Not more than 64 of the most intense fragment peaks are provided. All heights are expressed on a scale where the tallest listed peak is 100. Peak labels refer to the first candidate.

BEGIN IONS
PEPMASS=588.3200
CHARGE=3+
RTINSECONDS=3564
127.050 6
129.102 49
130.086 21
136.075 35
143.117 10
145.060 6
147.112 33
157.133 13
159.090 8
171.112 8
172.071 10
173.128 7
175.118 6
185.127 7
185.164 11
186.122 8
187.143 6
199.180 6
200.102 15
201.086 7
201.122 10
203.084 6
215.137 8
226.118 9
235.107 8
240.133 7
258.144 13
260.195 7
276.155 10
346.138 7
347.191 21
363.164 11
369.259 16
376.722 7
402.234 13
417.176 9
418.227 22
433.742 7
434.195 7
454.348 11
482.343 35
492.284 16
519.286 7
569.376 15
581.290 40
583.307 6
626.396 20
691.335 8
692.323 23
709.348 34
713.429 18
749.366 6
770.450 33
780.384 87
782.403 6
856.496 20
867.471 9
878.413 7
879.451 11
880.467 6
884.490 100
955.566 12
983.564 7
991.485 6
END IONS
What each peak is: y1 +K (147.112), y2 +E (276.155), y3 +A (347.191), y4 +A (418.227), y5 +Y (581.290), y6 +Q (709.348), y7 +A (780.384), y8 +V (879.451), b3 +RVL (369.259), b4 +I (482.343), b5 +S (569.376), b6 +G (626.396), b7 +S (713.429), b8 +G (770.450), b9 +N (884.490), b10 +V (983.564), b10^2 (492.284), y1-H2O (129.102), y1-NH3 (130.086), y2-H2O (258.144), y6-H2O (691.335), y6-NH3 (692.323), b8-H2O^2 (376.722), b9-NH3 (867.471), b9-H2O^2 (433.742), b11-NH3^2 (519.286), a4 (454.348), a9 (856.496), a10 (955.566), int. SG-H2O (127.050), int. VA-CO (143.117), int. SG (145.060), int. VA (171.112), int. GN (172.071), int. IS-CO (173.128), int. AQ (200.102), int. AE (201.086), int. IS (201.122), int. YA (235.107), int. AQY (363.164), imm(Y) (136.075)
Top hit: RVLISGSGNVAQYAAEK
Match confidence: confident, 99%
Chemical formula: C76H127N23O25
Monoisotopic mass: 1761.9373 Da
Precursor error: +0.5 ppm
Cleavages seen: 14 of 16
Neutral mass: 1761.938 Da

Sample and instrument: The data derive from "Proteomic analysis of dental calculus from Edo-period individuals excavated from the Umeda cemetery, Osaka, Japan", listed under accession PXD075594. The sample: organism: Homo sapiens; material: dental calculus (archaeological). The peptides come from proteins digested with trypsin. Run on Q Exactive Plus, fragmented with HCD.